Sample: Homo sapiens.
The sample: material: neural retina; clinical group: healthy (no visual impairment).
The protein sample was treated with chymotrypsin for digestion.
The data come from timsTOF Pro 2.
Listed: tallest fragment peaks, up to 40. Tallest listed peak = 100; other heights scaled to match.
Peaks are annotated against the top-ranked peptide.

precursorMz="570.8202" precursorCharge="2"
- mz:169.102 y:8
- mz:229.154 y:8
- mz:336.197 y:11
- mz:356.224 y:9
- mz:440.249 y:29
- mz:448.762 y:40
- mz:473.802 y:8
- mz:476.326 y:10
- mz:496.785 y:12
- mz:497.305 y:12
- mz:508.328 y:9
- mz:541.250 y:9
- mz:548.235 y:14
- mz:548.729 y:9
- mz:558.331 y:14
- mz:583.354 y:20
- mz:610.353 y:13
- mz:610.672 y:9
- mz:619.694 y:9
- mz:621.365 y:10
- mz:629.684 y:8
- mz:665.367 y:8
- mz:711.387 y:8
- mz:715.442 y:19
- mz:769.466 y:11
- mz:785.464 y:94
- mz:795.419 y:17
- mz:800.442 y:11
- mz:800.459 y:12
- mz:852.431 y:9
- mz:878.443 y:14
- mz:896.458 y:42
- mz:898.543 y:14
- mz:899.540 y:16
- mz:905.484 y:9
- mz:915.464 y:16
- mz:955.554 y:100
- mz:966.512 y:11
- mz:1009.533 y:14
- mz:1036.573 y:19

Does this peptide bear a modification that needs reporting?
No reportable modification.

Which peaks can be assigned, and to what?
ion	m/z
b10-NH3²⁺	496.785
y5	558.331
b6	583.354
y7	785.464
b8	795.419
b9-H2O	878.443
b9	896.458
y8	898.543
y9	955.554
b10	1009.533

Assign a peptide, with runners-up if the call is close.
NAGLARPDTLL
Posterior probability: 0.99
Other possibilities: none

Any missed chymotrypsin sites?
Uncut after L4 and L10; total 2.

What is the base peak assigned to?
Peak at m/z 955.554, assigned y9: the last 9 residues (GLARPDTLL), charge 1+.

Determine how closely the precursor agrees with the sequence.
Compared with the calculated m/z (570.8222), the error amounts to -3.5 ppm.

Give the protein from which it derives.
Dehydrogenase/reductase SDR family member 11 (DHRS11, Q6UWP2), residues 97 to 107.